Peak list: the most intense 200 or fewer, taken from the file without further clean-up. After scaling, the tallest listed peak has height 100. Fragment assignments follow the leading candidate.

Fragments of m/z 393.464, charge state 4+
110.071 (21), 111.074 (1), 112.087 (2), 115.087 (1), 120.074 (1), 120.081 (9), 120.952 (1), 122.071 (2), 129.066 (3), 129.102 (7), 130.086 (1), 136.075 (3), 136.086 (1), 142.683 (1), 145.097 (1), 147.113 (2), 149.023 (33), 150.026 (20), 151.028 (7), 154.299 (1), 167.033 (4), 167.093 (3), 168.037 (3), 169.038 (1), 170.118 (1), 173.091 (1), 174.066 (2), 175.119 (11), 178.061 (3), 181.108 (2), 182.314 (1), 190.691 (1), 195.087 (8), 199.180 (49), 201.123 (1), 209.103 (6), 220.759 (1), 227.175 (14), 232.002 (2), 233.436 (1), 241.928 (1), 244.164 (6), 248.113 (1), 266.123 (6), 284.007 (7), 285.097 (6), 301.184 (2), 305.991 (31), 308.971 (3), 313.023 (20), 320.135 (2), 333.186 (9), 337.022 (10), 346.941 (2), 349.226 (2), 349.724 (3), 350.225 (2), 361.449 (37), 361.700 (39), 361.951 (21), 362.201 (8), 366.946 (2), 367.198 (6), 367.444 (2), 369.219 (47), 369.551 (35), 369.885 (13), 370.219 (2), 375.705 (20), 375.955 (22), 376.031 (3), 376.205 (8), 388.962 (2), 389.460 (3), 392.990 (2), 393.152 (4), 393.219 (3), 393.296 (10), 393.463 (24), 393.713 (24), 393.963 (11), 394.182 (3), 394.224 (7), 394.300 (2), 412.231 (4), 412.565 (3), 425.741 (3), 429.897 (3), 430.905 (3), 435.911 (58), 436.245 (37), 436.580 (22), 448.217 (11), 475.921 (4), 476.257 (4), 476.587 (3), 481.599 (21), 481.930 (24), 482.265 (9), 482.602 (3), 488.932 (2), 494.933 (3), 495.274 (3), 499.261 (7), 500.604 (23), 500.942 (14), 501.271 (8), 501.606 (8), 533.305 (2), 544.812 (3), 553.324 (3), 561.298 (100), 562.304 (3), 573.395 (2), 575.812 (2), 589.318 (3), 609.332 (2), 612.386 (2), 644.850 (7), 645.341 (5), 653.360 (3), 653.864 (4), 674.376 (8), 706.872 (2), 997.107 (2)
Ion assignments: 175.119: y1+ +R, 425.741: y6++, 553.324: y8++ +VR, 369.219: y8+++, 412.231: y9+++ +E, 653.360: y10++ +A, 435.911: y10+++, 481.599: y11+++ +H, 361.449: y11++++, 500.604: y12+++ +G, 375.705: y12++++, 129.066: b2+ +AG, 266.123: b3+ +H, 589.318: y4-NH3+, 495.274: y7-NH3++, 544.812: y8-NH3++, 609.332: y9-NH3++, 644.850: y10-NH3++, 248.113: b3-H2O+, 388.962: precursor-H2O++++, 393.463: precursor++++, 110.071: H immonium, 112.087: R-NH3 immonium, 120.081: F immonium, 111.074: H immonium 13C, 361.700: y11++++ 13C, 361.951: y11++++ 13C2, 362.201: y11++++ 13C3, 369.551: y8+++ 13C, 369.885: y8+++ 13C2, 370.219: y8+++ 13C3, 375.955: y12++++ 13C, 376.205: y12++++ 13C2, 393.713: precursor++++ 13C, 393.963: precursor++++ 13C2, 412.565: y9+++ 13C, 436.245: y10+++ 13C, 436.580: y10+++ 13C2, 481.930: y11+++ 13C, 482.265: y11+++ 13C2, 482.602: y11+++ 13C3, 500.942: y12+++ 13C, 653.864: y10++ 13C
Plausible peptides:
1) AGHAEVRIMFRQR	98%
Formula: C67H111N25O17S
Monoisotopic mass: 1569.8310 Da
Matched intensity: 54%
Backbone bonds with an ion: 7 of 12
Source protein: MMS19 nucleotide excision repair protein homolog (MMS19, Q96T76)
Residues: 855-867
Measured neutral mass: 1569.827 Da
Residues the ladder does not order: V6-R7, I8-Q12

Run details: The origin of the sample is Homo sapiens. Proteolysis: trypsin. Dissociation method: HCD.